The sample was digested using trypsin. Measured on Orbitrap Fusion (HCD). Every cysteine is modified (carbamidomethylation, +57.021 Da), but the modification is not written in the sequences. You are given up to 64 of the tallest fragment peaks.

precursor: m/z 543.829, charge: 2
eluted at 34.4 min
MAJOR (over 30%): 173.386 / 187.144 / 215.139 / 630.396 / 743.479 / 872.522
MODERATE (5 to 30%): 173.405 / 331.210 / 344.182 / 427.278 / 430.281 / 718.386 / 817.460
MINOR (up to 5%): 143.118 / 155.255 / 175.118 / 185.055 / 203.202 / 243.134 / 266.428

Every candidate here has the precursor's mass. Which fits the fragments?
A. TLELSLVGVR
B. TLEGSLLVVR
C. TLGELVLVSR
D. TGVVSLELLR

A, TLELSLVGVR. Totals of matched b and y ions: 8 for A, 5 for B, 3 for C and 1 for D.

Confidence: very high, 99%
Fragment ions: 872.522 is y8; 187.144 is a2; 743.479 is y7; 630.396 is y6; 215.139 is b2; 344.182 is b3; 331.210 is y3; 430.281 is y4; 243.134 is int(LE); 175.118 is y1